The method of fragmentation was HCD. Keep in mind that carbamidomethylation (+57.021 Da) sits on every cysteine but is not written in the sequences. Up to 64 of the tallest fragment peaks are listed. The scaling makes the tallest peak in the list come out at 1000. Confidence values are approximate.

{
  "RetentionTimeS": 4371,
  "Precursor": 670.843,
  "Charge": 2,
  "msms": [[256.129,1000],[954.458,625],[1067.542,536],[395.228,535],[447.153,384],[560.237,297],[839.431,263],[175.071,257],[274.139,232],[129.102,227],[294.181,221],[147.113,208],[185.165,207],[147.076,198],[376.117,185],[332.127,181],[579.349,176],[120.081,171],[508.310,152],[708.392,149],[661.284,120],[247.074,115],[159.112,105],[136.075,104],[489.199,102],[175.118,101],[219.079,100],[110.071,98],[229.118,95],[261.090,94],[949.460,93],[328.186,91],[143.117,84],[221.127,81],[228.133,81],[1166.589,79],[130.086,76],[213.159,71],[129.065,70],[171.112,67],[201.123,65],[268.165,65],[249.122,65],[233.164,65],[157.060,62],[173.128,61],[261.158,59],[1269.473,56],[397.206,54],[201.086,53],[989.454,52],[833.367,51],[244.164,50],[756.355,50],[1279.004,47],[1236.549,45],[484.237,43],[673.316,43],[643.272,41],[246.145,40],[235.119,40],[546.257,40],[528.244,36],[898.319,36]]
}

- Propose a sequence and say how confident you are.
  SSVLDMEAITFK
Certainty: 0.99

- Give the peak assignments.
  120.081 -> imm F; 129.102 -> y1-H2O; 130.086 -> y1-NH3; 147.076 -> a2; 147.113 -> y1; 157.060 -> b2-H2O; 175.071 -> b2; 185.165 -> internal VL-CO; 201.086 -> internal EA; 201.123 -> internal LD-CO; 213.159 -> internal VL; 219.079 -> internal DM-CO; 221.127 -> internal TF-CO; 229.118 -> internal LD; 246.145 -> a3; 247.074 -> internal DM; 249.122 -> internal TF; 256.129 -> b3-H2O; 261.090 -> internal ME; 274.139 -> b3; 294.181 -> y2; 328.186 -> internal VLD; 332.127 -> internal MEA; 376.117 -> internal DME; 395.228 -> y3; 447.153 -> internal DMEA; 484.237 -> b5-H2O; 489.199 -> internal LDME; 508.310 -> y4; 579.349 -> y5; 708.392 -> y6; 833.367 -> b8; 839.431 -> y7; 954.458 -> y8; 1067.542 -> y9

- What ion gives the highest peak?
  m/z 256.129 is assigned as b3-H2O, that is, the first 3 residues (SSV), charge 1+ after loss of water.

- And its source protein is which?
  Calpain-1 catalytic subunit (CAPN1, P07384), residues 255 to 266.

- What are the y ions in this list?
  y1, y2, y3, y4, y5, y6, y7, y8 and y9.